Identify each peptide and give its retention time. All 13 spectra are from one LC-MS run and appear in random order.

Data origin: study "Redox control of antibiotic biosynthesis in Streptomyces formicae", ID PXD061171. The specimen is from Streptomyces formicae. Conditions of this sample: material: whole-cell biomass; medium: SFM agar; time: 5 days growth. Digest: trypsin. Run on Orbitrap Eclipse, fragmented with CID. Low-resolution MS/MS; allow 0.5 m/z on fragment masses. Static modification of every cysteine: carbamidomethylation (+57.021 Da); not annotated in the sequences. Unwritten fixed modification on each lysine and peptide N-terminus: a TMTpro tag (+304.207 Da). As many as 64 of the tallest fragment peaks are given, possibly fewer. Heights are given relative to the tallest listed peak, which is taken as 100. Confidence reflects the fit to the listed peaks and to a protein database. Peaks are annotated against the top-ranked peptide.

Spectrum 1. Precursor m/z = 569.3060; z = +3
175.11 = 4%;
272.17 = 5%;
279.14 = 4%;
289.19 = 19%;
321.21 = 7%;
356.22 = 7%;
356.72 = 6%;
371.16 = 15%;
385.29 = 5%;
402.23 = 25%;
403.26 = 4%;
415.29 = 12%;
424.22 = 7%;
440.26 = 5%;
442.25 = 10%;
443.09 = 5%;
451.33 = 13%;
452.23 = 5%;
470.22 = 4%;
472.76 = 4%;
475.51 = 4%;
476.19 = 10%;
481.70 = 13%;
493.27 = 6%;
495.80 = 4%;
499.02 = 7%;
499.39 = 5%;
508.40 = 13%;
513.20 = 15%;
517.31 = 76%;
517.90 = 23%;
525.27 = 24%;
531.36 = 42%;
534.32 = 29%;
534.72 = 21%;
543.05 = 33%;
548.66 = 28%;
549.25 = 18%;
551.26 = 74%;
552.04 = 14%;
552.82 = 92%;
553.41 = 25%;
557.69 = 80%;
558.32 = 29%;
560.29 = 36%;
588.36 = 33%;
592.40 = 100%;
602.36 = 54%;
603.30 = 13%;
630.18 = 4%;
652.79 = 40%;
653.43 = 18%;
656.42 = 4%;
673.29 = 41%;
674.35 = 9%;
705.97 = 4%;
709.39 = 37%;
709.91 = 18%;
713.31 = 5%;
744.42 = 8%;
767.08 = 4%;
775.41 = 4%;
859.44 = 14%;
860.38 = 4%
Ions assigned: y1 175.11, y2-NH3 272.17, y2 289.19, y3-NH3 385.29, y3 402.23, y3 iso1 403.26, b7-H2O²⁺ 472.76, b7²⁺ 481.70, b2 493.27, b8-H2O²⁺ 508.40, b8²⁺ 517.31, y4 531.36, b9²⁺ 552.82, y11²⁺ 557.69, b10²⁺ 588.36, b3 592.40, y5 602.36, y5 iso1 603.30, b11²⁺ 652.79, y6-NH3 656.42, y6 673.29, y6 iso1 674.35, b12²⁺ 709.39, y7 744.42, y8 859.44, y8 iso1 860.38
Match: STVPSADAAAELNR (firm)
Eluted at 54.5 min

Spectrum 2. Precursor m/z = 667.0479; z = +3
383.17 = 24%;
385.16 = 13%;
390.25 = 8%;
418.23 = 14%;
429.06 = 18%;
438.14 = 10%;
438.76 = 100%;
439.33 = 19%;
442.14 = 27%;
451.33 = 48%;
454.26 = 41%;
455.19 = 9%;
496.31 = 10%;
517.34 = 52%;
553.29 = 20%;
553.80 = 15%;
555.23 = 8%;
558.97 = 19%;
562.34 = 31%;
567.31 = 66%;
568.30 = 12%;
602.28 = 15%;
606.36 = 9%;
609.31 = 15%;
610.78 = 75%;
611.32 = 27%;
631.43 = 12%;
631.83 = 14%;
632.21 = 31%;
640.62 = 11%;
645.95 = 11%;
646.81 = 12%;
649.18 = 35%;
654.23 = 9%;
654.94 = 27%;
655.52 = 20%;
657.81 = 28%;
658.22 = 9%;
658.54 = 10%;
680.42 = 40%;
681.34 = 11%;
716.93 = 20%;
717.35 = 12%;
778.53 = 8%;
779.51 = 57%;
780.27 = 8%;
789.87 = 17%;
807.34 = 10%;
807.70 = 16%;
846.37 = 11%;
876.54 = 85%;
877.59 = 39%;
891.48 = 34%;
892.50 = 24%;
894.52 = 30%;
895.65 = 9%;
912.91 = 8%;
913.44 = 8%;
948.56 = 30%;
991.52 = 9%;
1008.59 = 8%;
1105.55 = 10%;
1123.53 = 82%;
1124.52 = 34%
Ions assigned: y3 383.17, b1 418.23, y8²⁺ 438.76, y4 454.26, y4 iso1 455.19, y9²⁺ 496.31, b2 517.34, y10²⁺ or b7-H2O²⁺ 553.29, b7²⁺ 562.34, y5 567.31, y5 iso1 568.30, y11²⁺ or b8²⁺ 610.78, b9-H2O²⁺ 658.54, b3 680.42, b3 iso1 681.34, b10²⁺ 716.93, y7 or b4 779.51, y8 876.54, b5 894.52, b5 iso1 895.65, y9 991.52, b6 1008.59, y10 or b7-H2O 1105.55, b7 1123.53, b7 iso1 1124.52
Match: IVYVDNDPLVLAHAR (firm)
Eluted at 79.1 min

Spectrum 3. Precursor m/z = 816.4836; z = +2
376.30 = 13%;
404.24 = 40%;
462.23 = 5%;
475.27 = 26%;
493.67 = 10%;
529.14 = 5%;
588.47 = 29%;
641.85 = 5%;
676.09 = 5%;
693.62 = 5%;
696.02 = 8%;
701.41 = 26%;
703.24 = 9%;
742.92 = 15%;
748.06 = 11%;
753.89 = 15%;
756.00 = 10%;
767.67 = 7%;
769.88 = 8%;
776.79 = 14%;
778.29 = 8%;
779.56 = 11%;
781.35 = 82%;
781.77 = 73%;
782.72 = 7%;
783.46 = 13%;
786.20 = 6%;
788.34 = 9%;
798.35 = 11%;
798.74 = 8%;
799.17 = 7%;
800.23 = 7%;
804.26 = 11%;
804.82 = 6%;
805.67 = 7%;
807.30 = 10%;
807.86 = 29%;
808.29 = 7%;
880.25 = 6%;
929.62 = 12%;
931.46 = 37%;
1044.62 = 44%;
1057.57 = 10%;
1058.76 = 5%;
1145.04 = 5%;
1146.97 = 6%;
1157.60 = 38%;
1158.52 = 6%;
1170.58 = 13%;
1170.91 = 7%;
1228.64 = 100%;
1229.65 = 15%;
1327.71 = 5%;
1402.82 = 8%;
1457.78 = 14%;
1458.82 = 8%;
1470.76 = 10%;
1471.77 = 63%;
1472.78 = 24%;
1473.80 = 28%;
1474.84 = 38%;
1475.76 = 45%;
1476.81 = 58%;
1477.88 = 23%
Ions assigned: a1 376.30, b1 404.24, y4 462.23, b2 475.27, b3 588.47, b4 701.41, y7 703.24, b5-NH3 798.35, precursor-H2O²⁺ 807.30, b6 929.62, y9 931.46, y10 1044.62, b8 1057.57, b8 iso1 1058.76, y11 1157.60, y11 iso1 1158.52, b9 1170.58, y12 1228.64, y12 iso1 1229.65, b12 1457.78, b12 iso1 1458.82
Match: VAIINNGALGMVR (firm)
Eluted at 78.8 min

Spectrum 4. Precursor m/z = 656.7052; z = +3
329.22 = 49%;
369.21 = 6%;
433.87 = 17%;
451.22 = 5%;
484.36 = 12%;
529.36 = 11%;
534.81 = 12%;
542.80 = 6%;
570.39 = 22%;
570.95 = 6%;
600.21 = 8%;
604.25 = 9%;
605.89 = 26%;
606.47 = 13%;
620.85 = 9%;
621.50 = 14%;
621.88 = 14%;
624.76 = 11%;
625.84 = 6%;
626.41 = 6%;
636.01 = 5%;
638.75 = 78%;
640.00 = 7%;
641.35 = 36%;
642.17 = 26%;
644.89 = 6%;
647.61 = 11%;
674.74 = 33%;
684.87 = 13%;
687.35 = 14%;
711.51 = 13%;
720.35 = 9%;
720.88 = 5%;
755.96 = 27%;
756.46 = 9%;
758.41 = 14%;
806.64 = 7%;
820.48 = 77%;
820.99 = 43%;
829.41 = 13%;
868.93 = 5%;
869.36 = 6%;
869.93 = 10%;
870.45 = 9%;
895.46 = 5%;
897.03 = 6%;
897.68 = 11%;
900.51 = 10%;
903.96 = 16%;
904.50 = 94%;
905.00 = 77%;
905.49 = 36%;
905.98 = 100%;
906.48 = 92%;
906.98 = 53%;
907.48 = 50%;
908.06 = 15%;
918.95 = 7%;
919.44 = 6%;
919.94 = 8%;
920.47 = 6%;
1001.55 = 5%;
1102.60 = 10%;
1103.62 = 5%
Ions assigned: y3 329.22, b1²⁺ 369.21, b2²⁺ 433.87, b3²⁺ 484.36, y5 529.36, b4²⁺ 534.81, y12-H2O²⁺ 542.80, b5²⁺ 570.39, y6 600.21, b6²⁺ 605.89, b7²⁺ 641.35, b8²⁺ 684.87, y7 687.35, b9-H2O²⁺ 711.51, b9²⁺ 720.35, b10²⁺ 755.96, y8 758.41, b11²⁺ 820.48, y9 829.41, b12²⁺ 868.93, b13²⁺ 897.68, y10 900.51, y11 1001.55, y12 1102.60, y12 iso1 1103.62
Match: KETTAAASAAEPGR (firm)
Eluted at 42.0 min

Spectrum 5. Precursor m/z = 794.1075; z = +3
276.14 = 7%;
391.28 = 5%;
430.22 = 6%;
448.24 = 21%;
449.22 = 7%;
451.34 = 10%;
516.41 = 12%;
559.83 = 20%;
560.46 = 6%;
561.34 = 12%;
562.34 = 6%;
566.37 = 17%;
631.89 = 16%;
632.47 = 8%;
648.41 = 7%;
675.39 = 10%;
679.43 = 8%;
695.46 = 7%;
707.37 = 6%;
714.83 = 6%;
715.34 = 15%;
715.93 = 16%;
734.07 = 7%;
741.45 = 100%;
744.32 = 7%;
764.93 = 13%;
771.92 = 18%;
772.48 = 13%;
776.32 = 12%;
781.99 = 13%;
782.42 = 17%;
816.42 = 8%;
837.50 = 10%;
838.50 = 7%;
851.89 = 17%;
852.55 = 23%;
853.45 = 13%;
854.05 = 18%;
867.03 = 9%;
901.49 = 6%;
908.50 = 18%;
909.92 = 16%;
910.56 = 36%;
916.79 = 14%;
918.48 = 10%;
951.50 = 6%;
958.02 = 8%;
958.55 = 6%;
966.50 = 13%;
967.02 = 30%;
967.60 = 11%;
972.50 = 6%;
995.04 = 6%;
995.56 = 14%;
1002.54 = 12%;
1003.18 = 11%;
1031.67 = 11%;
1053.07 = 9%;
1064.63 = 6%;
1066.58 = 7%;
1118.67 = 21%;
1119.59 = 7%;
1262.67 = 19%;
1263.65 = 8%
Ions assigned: y2 276.14, y4-H2O 430.22, y4 448.24, y4 iso1 449.22, y5 561.34, y5 iso1 562.34, y12²⁺ 631.89, y6 648.41, y13²⁺ 675.39, b12²⁺ 715.34, b13²⁺ 764.93, y8 852.55, y8 iso1 853.45, b15²⁺ 867.03, b16²⁺ 910.56, b7 918.48, y9 951.50, b17-H2O²⁺ 958.02, b17²⁺ 967.02, b18²⁺ 1002.54, b8 1031.67, b19²⁺ 1053.07, y10 1066.58, b9 1118.67, b9 iso1 1119.59, y12 1262.67, y12 iso1 1263.65
Match: LVSGAADLSPVDVGFSLATTR (firm)
Eluted at 96.6 min

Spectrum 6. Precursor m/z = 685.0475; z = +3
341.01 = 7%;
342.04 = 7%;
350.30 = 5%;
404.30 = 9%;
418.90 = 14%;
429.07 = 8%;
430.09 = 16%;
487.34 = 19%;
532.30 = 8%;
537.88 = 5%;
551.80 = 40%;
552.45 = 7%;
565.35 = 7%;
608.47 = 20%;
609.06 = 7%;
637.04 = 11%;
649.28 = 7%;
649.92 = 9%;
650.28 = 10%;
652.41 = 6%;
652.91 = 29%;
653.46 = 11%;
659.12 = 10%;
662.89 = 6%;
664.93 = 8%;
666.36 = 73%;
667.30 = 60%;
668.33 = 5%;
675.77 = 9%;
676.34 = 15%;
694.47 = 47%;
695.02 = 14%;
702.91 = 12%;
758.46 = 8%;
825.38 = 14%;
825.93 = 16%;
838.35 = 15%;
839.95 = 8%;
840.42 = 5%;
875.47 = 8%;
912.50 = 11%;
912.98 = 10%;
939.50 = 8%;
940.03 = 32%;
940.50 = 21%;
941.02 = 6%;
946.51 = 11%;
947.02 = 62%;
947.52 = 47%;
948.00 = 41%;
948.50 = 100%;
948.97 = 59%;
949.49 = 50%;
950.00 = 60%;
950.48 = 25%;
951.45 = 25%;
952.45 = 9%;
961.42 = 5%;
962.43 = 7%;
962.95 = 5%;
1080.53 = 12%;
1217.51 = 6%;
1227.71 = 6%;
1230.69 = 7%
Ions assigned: b1 404.30, b2²⁺ 418.90, b3²⁺ 487.34, b4²⁺ 551.80, b5²⁺ 608.47, b6²⁺ 637.04, y6-NH3 649.28, y6 666.36, b7²⁺ 694.47, b9²⁺ 758.46, y12²⁺ 825.93, y8 838.35, b10²⁺ 839.95, b11²⁺ 875.47, b12²⁺ 940.03, y10 1080.53, y11 1217.51
Match: VKHELGDGAYAER (firm)
Eluted at 48.6 min

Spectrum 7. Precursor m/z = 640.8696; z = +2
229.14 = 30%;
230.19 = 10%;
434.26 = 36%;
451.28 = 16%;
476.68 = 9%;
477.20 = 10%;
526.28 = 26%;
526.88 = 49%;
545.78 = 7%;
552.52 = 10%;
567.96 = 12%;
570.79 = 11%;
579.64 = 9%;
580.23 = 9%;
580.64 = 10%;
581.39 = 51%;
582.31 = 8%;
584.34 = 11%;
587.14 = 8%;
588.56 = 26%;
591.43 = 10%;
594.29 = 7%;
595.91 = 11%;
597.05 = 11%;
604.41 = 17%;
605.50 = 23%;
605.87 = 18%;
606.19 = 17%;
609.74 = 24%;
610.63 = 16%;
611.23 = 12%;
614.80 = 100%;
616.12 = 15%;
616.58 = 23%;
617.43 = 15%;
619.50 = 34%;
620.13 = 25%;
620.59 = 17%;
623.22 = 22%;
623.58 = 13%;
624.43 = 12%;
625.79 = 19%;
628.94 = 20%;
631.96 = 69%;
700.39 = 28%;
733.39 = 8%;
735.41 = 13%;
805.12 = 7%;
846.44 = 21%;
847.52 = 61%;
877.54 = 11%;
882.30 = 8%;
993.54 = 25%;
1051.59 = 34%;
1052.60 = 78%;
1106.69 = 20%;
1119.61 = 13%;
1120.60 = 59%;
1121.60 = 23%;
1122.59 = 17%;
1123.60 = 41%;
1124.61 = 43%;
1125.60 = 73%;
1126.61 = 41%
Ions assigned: b1 434.26, b2 581.39, b2 iso1 582.31, precursor-H2O²⁺ 631.96, y6 700.39, b5 846.44, y7 847.52, b6 993.54, b7 1106.69
Match: EFPPAFLR (good)
Eluted at 82.5 min

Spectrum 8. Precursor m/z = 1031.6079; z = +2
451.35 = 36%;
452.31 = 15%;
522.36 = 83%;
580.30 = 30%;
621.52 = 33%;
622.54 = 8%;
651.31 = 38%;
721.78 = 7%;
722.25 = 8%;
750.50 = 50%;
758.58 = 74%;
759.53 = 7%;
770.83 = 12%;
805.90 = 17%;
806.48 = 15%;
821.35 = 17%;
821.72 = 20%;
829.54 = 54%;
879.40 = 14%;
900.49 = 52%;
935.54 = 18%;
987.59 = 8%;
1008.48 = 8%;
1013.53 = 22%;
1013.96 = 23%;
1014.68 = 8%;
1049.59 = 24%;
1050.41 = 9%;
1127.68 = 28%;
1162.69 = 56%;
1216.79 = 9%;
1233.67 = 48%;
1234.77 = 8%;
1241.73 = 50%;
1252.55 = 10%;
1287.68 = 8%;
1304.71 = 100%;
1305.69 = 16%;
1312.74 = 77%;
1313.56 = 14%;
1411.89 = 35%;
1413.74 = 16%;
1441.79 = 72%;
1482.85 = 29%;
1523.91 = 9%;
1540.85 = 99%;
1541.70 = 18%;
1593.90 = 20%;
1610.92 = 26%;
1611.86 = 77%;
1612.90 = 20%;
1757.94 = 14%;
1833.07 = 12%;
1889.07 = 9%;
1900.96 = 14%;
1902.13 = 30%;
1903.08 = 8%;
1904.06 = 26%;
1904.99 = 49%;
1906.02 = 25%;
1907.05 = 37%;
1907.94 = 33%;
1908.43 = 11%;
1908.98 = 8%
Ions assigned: y1 451.35, b1 452.31, y2 522.36, b2 580.30, y3 or y9²⁺ 621.52, b3 651.31, b11²⁺ 721.78, b4 750.50, y4 758.58, y4 iso1 759.53, y13²⁺ 805.90, b5 821.35, y5 829.54, y6 900.49, b6 935.54, y7 1013.53, b7 1049.59, b7 iso1 1050.41, y8 1127.68, b8 1162.69, b9 1233.67, b9 iso1 1234.77, y9 1241.73, b10-NH3 1287.68, b10 1304.71, b10 iso1 1305.69, y10 1312.74, y10 iso1 1313.56, y11 1411.89, a11 1413.74, b11 1441.79, y12 1482.85, b12-NH3 1523.91, b12 1540.85, b12 iso1 1541.70, b13-H2O or y13-NH3 1593.90, y13 1610.92, b13 1611.86, b13 iso1 1612.90
Match: FQAVANNLAAHVAK (firm)
Eluted at 77.2 min

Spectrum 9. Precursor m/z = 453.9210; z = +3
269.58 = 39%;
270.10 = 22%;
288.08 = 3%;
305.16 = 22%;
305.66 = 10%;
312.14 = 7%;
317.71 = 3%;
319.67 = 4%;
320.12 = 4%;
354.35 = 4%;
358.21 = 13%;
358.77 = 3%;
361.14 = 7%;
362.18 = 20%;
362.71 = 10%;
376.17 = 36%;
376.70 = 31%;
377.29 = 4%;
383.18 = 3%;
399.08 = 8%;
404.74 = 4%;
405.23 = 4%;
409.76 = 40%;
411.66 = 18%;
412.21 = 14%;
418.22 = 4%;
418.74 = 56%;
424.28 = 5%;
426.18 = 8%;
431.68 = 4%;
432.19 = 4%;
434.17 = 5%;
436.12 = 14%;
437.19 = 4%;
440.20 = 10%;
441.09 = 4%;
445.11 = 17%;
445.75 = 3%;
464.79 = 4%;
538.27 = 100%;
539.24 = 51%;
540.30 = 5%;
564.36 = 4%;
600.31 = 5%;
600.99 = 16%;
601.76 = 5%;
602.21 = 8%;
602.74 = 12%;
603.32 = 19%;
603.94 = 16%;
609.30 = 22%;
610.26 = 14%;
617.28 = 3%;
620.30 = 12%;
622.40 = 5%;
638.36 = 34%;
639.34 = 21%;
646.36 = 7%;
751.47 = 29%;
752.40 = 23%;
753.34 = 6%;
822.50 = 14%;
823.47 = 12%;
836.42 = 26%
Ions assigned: y4²⁺ 269.58, y5²⁺ 305.16, y2 312.14, y6²⁺ 362.18, b4²⁺ 411.66, y4 538.27, y5 609.30, b2-H2O 620.30, b2 638.36, b3 751.47, b4 822.50
Match: FWLAPEHR (firm)
Eluted at 72.8 min

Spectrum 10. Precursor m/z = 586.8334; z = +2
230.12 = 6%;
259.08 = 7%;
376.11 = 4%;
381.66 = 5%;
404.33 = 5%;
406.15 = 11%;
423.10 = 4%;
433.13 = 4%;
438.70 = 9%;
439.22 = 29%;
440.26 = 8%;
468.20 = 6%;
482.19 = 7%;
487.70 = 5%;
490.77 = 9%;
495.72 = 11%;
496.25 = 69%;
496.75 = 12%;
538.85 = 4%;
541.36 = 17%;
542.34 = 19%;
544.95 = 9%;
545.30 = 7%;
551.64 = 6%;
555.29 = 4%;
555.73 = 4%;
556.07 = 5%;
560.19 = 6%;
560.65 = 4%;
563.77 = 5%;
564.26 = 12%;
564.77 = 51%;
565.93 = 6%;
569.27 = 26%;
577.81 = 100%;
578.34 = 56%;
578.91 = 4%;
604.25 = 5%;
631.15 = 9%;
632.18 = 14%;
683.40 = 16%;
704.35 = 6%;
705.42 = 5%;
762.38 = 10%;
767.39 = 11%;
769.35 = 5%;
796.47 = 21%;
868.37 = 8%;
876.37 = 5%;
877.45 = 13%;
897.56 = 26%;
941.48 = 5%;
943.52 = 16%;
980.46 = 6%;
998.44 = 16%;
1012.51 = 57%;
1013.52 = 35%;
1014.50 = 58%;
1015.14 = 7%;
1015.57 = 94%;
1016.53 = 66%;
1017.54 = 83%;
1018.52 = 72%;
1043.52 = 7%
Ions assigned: y2-NH3 259.08, b1 406.15, a2 541.36, b2 569.27, precursor-H2O²⁺ 577.81, y5 604.25, b3 683.40, y6 767.39, b4 796.47, b5 897.56, b6-H2O 980.46, b6 998.44
Match: TYNLTTR (firm)
Eluted at 48.8 min

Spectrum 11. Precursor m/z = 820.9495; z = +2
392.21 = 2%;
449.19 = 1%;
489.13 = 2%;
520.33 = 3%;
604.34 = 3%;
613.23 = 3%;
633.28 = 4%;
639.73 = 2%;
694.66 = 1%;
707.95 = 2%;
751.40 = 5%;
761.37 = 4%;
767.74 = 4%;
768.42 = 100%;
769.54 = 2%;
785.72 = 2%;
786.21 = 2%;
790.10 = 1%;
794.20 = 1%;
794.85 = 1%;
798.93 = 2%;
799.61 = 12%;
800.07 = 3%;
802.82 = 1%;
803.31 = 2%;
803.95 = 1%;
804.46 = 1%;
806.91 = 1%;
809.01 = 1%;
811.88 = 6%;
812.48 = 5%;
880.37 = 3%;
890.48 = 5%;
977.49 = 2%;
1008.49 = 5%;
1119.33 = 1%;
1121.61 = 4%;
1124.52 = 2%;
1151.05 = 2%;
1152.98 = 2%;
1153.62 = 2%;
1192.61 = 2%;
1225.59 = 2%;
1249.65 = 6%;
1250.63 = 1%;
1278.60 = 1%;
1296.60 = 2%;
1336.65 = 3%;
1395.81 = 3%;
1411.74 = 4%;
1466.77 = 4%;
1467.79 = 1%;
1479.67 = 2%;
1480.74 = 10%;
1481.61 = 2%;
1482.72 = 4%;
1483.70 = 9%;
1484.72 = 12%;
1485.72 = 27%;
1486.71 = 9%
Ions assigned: b3 520.33, b4 633.28, y7 751.40, b5 761.37, precursor-H2O²⁺ 811.88, y8 880.37, b6 890.48, b7 977.49, y9 1008.49, y10 1121.61, b9 1225.59, y12 1249.65, y12 iso1 1250.63, b11 1395.81, b12 1466.77, b12 iso1 1467.79
Match: SGALQESFTAVAR (firm)
Eluted at 66.8 min

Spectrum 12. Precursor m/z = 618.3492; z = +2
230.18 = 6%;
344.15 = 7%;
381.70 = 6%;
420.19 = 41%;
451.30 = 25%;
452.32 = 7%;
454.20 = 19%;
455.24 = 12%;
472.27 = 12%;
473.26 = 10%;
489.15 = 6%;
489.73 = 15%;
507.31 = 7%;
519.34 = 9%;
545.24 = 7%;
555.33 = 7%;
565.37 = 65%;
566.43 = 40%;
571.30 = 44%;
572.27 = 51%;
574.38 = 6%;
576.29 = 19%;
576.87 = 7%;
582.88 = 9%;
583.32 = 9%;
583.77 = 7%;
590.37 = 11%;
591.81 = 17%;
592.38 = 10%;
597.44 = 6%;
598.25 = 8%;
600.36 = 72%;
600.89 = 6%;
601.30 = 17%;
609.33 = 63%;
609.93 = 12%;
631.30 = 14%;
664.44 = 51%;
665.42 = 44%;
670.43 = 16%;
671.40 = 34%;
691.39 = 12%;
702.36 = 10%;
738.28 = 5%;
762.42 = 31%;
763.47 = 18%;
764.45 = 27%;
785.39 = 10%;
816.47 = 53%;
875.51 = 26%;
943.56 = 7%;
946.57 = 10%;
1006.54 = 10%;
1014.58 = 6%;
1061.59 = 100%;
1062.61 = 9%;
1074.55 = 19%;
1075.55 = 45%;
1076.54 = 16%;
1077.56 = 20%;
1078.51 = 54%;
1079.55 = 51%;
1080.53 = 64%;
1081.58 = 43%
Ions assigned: y3-NH3 344.15, b1 420.19, b2-H2O 489.15, b2 507.31, y5 545.24, a3 592.38, precursor-H2O²⁺ 609.33, b4 691.39, b5 762.42, b5 iso1 763.47, y8 816.47, b6 875.51, b7 946.57, b8 1061.59, b8 iso1 1062.61
Match: DSIAAIADR (firm)
Eluted at 59.4 min

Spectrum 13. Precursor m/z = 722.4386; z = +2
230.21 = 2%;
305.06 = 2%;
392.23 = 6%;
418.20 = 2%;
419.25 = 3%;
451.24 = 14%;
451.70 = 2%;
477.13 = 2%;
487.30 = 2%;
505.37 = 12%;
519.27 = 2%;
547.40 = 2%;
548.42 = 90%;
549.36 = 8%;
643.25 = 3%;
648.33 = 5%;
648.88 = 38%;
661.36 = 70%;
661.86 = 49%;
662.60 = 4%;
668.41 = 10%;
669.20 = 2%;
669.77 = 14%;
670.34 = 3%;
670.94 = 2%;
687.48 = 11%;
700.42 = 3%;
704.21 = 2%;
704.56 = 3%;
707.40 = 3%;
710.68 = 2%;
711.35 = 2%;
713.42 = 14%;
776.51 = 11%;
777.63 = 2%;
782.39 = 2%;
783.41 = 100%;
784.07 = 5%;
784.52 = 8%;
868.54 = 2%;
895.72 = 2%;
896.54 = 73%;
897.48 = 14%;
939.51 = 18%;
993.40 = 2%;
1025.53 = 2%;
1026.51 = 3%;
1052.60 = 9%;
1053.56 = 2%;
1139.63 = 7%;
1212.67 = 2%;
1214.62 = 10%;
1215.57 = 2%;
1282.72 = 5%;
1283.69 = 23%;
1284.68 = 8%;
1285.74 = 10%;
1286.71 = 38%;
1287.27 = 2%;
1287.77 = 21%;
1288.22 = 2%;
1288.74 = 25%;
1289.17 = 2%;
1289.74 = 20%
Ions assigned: b1 392.23, y1 451.24, b2-H2O 487.30, b2 505.37, y2 548.42, y2 iso1 549.36, y3 661.36, b3 668.41, precursor-H2O²⁺ 713.42, y4 776.51, y4 iso1 777.63, b4 783.41, a5 868.54, b5 896.54, b5 iso1 897.48, y5 939.51, y6 1052.60, y6 iso1 1053.56
Match: SIYDIPK (firm)
Eluted at 69.6 min